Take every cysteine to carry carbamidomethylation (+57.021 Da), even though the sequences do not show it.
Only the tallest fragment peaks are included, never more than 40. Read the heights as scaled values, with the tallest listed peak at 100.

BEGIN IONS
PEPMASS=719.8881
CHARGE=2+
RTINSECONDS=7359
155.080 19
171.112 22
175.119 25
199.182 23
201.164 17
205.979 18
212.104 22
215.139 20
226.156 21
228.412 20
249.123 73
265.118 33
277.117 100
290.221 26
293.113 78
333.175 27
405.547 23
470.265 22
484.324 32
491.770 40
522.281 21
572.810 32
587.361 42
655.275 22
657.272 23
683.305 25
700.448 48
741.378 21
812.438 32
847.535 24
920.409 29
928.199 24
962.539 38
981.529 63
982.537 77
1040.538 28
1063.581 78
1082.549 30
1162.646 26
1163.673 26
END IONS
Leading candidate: FEVTDFIGNIRK [probable]
Calculated mass: 1437.7616 Da
Precursor error: +0.0 ppm
Intensity explained: 30%
Bonds covered: 5 of 11
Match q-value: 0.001
Protein's organism: Aquifex aeolicus
Measured neutral mass: 1437.762 Da
Order not shown by the fragments: F1-E2, D5-F6, G8-K12
Marked peaks:
249.123: a2
277.117: b2
587.361: y5
700.448: y6
962.539: y8
1063.581: y9
1162.646: y10

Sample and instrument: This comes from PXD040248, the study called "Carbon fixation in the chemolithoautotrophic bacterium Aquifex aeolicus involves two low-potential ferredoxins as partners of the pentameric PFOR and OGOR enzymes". The sample was sourced from Aquifex aeolicus. Sample details: strain: VF5; material: cells; medium: SME mineral medium with H2/CO2 and thiosulfate; time: late exponential phase; extract: soluble fraction. The peptides result from digestion with trypsin. Peptides were fragmented with HCD and the spectra were recorded on Q Exactive.